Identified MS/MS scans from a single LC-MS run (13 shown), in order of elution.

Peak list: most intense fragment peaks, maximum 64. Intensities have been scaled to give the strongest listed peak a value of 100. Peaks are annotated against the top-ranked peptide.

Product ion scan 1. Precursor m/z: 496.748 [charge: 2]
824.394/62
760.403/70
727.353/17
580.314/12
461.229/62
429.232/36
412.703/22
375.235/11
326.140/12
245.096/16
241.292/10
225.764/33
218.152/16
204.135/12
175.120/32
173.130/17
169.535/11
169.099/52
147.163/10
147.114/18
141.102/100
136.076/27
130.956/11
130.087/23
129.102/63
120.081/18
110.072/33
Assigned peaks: 120.081: F immonium, 129.102: y1-H2O, 130.087: y1-NH3, 141.102: a2, 147.114: y1, 169.099: b2, 204.135: y2, 245.096: int. PM(+15.99), 412.703: y7²⁺, 429.232: y8-CH4SO²⁺, 461.229: y8²⁺, 580.314: y5, 727.353: y6, 760.403: y7-CH4SO, 824.394: y7
Proposed sequence: APPM(+15.99)QFTGK (99%)
Matched intensity: 72%; Neutral mass: 991.481 Da

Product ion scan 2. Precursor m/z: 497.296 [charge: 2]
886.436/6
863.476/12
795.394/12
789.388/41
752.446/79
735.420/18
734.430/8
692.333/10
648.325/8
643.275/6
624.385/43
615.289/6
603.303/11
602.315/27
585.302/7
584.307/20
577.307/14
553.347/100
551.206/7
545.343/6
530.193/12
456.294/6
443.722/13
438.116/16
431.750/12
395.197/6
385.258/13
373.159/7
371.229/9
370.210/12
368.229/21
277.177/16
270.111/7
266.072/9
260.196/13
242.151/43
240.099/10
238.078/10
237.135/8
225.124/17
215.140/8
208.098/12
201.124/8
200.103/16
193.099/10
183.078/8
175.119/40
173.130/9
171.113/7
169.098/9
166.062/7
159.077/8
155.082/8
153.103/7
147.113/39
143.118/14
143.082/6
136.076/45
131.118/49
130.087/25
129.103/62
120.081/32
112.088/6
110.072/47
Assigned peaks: 112.088: R-NH3 immonium, 175.119: y1, 225.124: b2-NH3, 242.151: b2, 277.177: y5²⁺, 368.229: y3-NH3, 370.210: b3, 385.258: y3, 456.294: y4, 553.347: y5, 624.385: y6, 735.420: y7-NH3, 752.446: y7, 863.476: y8-NH3
Proposed sequence: LQQAPAPLR (99%)
Matched intensity: 36%; Neutral mass: 992.577 Da
Looks chimeric with: KTVEGSPPDGMELK (3+, m/z 496.58): 147.113: y1, 260.196: y2, 577.307: y5, 602.315: b6, 692.333: y6, 789.388: y7, 886.436: y8

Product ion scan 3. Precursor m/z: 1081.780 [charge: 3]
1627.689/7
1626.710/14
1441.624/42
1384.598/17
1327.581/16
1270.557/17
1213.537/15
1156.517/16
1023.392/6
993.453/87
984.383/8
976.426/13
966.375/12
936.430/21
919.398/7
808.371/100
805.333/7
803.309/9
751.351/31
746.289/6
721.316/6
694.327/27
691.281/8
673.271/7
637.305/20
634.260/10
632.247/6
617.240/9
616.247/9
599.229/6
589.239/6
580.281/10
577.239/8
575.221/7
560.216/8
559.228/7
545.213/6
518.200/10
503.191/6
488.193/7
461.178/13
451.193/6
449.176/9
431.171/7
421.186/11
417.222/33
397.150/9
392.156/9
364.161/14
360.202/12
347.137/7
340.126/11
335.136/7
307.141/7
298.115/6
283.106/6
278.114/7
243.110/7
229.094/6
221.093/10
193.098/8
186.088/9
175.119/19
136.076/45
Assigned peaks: 136.076: Y immonium, 175.119: y1, 186.088: int. GQ, 193.098: int. GY-CO, 221.093: int. GY, 229.094: int. GGGG, 243.110: int. GGQ, 278.114: int. GGY, 298.115: b5-H2O, 335.136: int. GGYG, 360.202: y3, 417.222: y4, 461.178: b6-H2O, 518.200: b7-H2O, 575.221: b8-H2O, 580.281: y5, 632.247: b9-H2O, 637.305: y6, 694.327: y7, 721.316: y17²⁺, 746.289: b11-H2O, 751.351: y8, 803.309: b12-H2O, 808.371: y9, 919.398: y10-NH3, 936.430: y10, 966.375: b13-H2O, 976.426: y11-NH3, 984.383: b13, 993.453: y11, 1023.392: b14-H2O, 1156.517: y12, 1213.537: y13, 1270.557: y14, 1327.581: y15, 1384.598: y16, 1441.624: y17, 1626.710: y19
Proposed sequence: GGSGGYGGGGGGYGGQGGGGYGQGGGGGYGQGGGGYGGQR (90%)
Matched intensity: 77%; Neutral mass: 3242.318 Da

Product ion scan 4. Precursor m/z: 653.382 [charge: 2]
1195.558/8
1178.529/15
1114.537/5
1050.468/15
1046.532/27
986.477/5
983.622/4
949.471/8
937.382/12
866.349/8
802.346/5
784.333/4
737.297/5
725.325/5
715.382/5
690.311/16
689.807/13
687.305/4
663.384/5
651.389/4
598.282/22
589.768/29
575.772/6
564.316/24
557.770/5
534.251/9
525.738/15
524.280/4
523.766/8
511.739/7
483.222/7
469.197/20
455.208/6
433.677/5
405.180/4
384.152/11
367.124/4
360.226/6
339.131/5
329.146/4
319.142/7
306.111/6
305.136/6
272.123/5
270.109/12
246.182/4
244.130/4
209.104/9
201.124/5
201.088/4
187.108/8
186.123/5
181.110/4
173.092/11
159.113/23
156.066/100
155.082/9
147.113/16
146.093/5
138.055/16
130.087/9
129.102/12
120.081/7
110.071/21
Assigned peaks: 110.071: H immonium, 129.102: y1-H2O, 130.087: y1-NH3, 147.113: y1, 181.110: a2, 209.104: b2, 305.136: b3-H2O, 983.622: y9
Proposed sequence: HANPVLLVSDIK (90%)
Matched intensity: 12%; Neutral mass: 1304.749 Da

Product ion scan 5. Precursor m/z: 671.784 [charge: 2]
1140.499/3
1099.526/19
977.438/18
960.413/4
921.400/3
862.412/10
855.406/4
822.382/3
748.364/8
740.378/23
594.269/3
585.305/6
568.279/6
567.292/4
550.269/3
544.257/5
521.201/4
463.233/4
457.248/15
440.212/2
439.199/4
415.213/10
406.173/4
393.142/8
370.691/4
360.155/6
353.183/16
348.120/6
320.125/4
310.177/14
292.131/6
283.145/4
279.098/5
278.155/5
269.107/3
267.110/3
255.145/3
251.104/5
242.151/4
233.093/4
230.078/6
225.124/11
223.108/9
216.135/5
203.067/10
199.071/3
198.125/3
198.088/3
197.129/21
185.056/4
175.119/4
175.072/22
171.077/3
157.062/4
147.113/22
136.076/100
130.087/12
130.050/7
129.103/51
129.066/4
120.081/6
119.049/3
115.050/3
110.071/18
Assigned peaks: 120.081: F immonium, 129.103: y1-H2O, 130.087: y1-NH3, 136.076: Y immonium, 147.113: y1, 175.072: a2, 185.056: b2-H2O, 203.067: b2, 223.108: int. SY-CO, 230.078: int. DN, 233.093: int. SY-H2O, 251.104: int. SY, 279.098: int. YD, 292.131: int. YQ, 310.177: y2, 348.120: b3-H2O, 393.142: int. YDN, 406.173: int. NYQ, 439.199: int. YQF, 457.248: y3, 521.201: int. DNYQ, 567.292: y4-H2O, 568.279: y4-NH3, 585.305: y4, 748.364: y5, 862.412: y6, 960.413: y7-NH3, 977.438: y7, 1140.499: y8
Proposed sequence: DSYDNYQFYK (99%)
Matched intensity: 63%; Neutral mass: 1341.553 Da

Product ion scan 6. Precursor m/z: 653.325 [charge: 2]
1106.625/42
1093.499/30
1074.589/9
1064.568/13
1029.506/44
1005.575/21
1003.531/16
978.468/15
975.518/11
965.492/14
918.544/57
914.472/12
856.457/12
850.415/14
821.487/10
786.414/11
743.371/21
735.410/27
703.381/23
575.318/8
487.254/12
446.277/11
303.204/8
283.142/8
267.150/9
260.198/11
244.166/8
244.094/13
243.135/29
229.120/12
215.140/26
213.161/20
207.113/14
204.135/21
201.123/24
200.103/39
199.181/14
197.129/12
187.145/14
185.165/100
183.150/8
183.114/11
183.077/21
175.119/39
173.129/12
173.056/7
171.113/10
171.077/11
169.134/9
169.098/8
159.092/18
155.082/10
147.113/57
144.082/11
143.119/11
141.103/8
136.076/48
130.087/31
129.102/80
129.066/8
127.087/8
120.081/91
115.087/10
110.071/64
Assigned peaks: 129.102: y1-H2O, 130.087: y1-NH3, 147.113: y1, 159.092: W immonium, 185.165: a2, 213.161: b2, 244.094: int. DGA, 260.198: y2, 446.277: y3, 575.318: y4, 703.381: y6, 786.414: y7-CH4SO, 850.415: y7, 914.472: y9-CH4SO, 978.468: y9, 1029.506: y10-CH4SO, 1093.499: y10
Proposed sequence: VIDGAM(+15.99)GAEWLK (99%)
Matched intensity: 35%; Neutral mass: 1304.635 Da

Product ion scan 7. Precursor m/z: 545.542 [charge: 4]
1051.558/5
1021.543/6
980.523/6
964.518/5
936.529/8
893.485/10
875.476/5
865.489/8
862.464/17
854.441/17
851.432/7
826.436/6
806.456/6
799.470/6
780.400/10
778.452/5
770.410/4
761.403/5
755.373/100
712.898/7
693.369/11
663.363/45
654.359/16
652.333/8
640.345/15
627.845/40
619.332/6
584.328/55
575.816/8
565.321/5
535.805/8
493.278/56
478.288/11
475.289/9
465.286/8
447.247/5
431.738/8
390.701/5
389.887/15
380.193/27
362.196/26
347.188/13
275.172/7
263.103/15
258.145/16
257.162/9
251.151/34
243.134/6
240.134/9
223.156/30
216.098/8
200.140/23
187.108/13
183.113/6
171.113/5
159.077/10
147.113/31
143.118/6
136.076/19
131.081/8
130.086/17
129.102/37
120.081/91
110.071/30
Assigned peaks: 110.071: H immonium, 120.081: F immonium, 129.102: y1-H2O, 130.086: y1-NH3, 131.081: int. AS-CO, 143.118: int. VA-CO, 147.113: y1, 159.077: int. AS, 171.113: int. VA, 216.098: int. SQ, 223.156: a2, 243.134: int. IE, 251.151: b2, 257.162: y2-H2O, 258.145: y2-NH3, 263.103: int. FD, 275.172: y2, 380.193: b3, 389.887: y10³⁺, 465.286: a4, 475.289: y4, 478.288: y8²⁺, 493.278: b4, 535.805: y9²⁺, 575.816: y10-NH3²⁺, 584.328: y10²⁺, 619.332: y11-NH3²⁺, 627.845: y11²⁺, 640.345: b5, 654.359: y12-H2O²⁺, 663.363: y12²⁺, 693.369: int. PDRPVQ, 712.898: y13²⁺, 755.373: b6, 761.403: y14-H2O²⁺, 770.410: y14²⁺, 780.400: b14-NH3²⁺, 799.470: y7, 854.441: b7, 1021.543: y18²⁺
Proposed sequence: HIEIFDVASPDRPVQISQK (99%)
Matched intensity: 79%; Neutral mass: 2178.139 Da

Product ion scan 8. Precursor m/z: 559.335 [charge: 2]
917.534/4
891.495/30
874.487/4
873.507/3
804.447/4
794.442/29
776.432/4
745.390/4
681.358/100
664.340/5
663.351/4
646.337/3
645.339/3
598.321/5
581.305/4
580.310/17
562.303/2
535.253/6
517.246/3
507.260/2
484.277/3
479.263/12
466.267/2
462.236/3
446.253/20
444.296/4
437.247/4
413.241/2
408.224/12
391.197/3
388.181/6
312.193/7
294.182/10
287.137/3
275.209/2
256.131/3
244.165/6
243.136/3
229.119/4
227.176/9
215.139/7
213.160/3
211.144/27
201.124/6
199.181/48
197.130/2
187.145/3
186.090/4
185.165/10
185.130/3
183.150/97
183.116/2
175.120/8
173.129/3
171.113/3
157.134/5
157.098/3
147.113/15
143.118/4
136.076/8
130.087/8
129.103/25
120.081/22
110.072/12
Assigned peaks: 120.081: F immonium, 129.103: y1-H2O, 130.087: y1-NH3, 147.113: y1, 183.150: int. LP-CO, 187.145: int. IT-CO, 197.130: int. IT-H2O, 199.181: a2, 211.144: int. LP, 215.139: int. IT, 227.176: b2, 287.137: int. TAN, 294.182: y2, 312.193: int. PIT, 388.181: int. TTAN, 391.197: y3-NH3, 408.224: y3, 413.241: int. PITT, 437.247: y8-H2O²⁺, 446.253: y8²⁺, 462.236: y4-NH3, 479.263: y4, 484.277: int. PITTA, 562.303: y5-H2O, 580.310: y5, 598.321: int. PITTAN, 663.351: y6-H2O, 681.358: y6, 776.432: y7-H2O, 794.442: y7, 891.495: y8
Proposed sequence: LLPITTANFK (99%)
Matched intensity: 79%; Neutral mass: 1116.655 Da

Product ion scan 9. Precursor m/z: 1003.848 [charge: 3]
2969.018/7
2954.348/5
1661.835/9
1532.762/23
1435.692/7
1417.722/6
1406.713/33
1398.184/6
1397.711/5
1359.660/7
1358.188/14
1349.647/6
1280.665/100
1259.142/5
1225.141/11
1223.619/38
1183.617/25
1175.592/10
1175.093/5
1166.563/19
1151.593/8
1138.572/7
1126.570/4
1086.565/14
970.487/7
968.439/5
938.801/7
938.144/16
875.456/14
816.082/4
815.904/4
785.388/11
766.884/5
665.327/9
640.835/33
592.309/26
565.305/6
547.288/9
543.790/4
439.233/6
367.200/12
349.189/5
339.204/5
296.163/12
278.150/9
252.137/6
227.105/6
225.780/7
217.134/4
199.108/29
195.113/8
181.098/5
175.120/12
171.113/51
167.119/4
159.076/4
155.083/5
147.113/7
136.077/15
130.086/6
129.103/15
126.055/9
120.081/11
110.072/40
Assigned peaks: 110.072: H immonium, 120.081: F immonium, 136.077: Y immonium, 155.083: int. PG, 167.119: int. PP-CO, 171.113: a2, 175.120: y1, 181.098: b2-H2O, 195.113: int. PP, 199.108: b2, 227.105: int. PE, 252.137: int. PPG, 278.150: b3-H2O, 296.163: b3, 367.200: int. PPTA, 439.233: y3, 543.790: y9²⁺, 547.288: b6-H2O, 565.305: b6, 592.309: y10²⁺, 640.835: y11²⁺, 665.327: y5, 875.456: y7, 1086.565: y9, 1183.617: y10, 1280.665: y11, 1397.711: y25-NH3²⁺, 1417.722: y12, 1661.835: y14
Proposed sequence: TPPPTAPPGQLYQPFHPPPNPLPETYR (90%)
Matched intensity: 59%; Neutral mass: 3008.522 Da

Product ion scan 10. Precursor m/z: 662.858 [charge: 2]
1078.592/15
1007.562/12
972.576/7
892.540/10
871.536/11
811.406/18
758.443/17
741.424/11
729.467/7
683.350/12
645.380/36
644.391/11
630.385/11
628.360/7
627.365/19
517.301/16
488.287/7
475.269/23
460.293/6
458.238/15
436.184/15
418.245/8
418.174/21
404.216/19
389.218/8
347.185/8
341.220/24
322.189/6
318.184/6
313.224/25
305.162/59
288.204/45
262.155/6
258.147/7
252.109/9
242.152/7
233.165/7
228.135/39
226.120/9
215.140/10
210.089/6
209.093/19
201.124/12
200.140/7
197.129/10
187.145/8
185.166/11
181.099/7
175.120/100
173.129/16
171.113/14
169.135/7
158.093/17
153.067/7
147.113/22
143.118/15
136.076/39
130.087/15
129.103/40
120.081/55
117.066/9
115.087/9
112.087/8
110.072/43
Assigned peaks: 129.103: y1-H2O, 130.087: y1-NH3, 147.113: y1, 181.099: a2, 209.093: b2, 258.147: y2-H2O, 404.216: y4, 436.184: b5-H2O, 517.301: y5, 630.385: y6, 741.424: y7-NH3, 758.443: y7, 871.536: y8, 972.576: y9
Proposed sequence: (-17.03)-QPGSTIQILGAEK (99%)
Matched intensity: 20%; Neutral mass: 1323.701 Da

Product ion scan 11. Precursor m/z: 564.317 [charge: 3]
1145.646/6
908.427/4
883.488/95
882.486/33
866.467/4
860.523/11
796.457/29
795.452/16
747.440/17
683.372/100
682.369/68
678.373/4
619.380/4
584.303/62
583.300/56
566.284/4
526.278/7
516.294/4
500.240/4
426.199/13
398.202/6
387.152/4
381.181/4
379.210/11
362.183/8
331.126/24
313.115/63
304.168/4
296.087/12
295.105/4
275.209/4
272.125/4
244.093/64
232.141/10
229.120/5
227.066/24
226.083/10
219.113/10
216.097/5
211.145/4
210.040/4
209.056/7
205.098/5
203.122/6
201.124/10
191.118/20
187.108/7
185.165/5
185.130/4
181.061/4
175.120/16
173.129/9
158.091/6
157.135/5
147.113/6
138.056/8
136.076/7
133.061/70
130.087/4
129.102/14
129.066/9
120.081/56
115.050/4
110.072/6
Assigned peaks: 120.081: F immonium, 129.102: y1-H2O, 130.087: y1-NH3, 147.113: y1, 191.118: a2, 219.113: b2, 275.209: y2, 619.380: y6, 747.440: y8, 860.523: y9, 1145.646: y12
Proposed sequence: AFIDVGDILGASGSIKK (90%)
Matched intensity: 14%; Neutral mass: 1689.929 Da
Looks chimeric with: DQSIVGFFGR (2+, m/z 563.29): 175.120: y1, 232.141: y2, 244.093: b2, 331.126: b3, 379.210: y3, 526.278: y4, 583.300: y5, 682.369: y6, 795.452: y7, 882.486: y8

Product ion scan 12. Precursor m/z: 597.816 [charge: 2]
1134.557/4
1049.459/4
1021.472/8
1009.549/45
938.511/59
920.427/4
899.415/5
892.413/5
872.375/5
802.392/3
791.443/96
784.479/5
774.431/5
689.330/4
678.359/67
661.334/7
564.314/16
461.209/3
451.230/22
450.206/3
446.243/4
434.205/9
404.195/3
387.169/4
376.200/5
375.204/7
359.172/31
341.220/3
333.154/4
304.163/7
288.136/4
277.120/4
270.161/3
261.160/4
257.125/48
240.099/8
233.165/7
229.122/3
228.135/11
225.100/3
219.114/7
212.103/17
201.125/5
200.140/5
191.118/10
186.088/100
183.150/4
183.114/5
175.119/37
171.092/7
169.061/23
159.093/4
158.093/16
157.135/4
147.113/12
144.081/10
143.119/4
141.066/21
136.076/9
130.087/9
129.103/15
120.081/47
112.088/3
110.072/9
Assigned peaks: 112.088: R-NH3 immonium, 120.081: F immonium, 158.093: a2, 169.061: b2-NH3, 175.119: y1, 186.088: b2, 191.118: int. AF-CO, 200.140: int. LN-CO, 219.114: int. AF, 228.135: int. LN, 233.165: int. FL-CO, 240.099: b3-NH3, 257.125: b3, 261.160: int. FL, 277.120: int. FE, 304.163: y2, 333.154: int. NAF, 341.220: int. LNI, 375.204: int. FLN, 376.200: a4, 387.169: b4-NH3, 404.195: b4, 434.205: y3-NH3, 446.243: int. NAFL, 451.230: y3, 564.314: y4, 661.334: y5-NH3, 678.359: y5, 791.443: y6, 938.511: y7, 1009.549: y8
Proposed sequence: ANAFLNIFER (99%)
Matched intensity: 74%; Neutral mass: 1193.617 Da

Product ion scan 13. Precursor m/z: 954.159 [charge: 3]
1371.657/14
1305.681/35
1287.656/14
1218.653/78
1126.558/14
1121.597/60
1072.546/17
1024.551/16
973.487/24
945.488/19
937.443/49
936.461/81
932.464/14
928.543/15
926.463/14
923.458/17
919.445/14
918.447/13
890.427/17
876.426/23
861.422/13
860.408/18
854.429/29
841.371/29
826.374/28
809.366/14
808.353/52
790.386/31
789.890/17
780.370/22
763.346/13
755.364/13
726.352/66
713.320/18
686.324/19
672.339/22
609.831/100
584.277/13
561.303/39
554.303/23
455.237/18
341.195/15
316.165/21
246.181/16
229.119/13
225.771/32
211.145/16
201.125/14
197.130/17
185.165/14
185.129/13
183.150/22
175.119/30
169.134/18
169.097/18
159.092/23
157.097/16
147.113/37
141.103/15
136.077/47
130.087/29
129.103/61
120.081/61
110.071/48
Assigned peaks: 120.081: F immonium, 129.103: y1-H2O, 130.087: y1-NH3, 147.113: y1, 169.134: a2, 197.130: b2, 246.181: y2, 316.165: int. PAF, 561.303: y11²⁺, 609.831: y12²⁺, 686.324: b13²⁺, 854.429: b8, 861.422: b17-H2O²⁺, 1024.551: y10, 1121.597: y11, 1218.653: y12, 1287.656: y13-H2O, 1305.681: y13, 1371.657: b13
Proposed sequence: VPGEDDLKPAFMAIASPPGGGAFEFLVK (90%)
Matched intensity: 39%; Neutral mass: 2859.455 Da

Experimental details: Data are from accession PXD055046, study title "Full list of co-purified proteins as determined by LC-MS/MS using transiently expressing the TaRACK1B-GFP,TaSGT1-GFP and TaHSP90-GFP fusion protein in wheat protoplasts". In terms of species, the sample is from Triticum aestivum. Experimental condition: material: protoplasts; genotype: transient expression of TaSGT1-GFP; treatment: bait TaSGT1-GFP; time: 16 h after transfection; extract: immunoprecipitation eluate. The protease used was trypsin. Peptides were fragmented with HCD.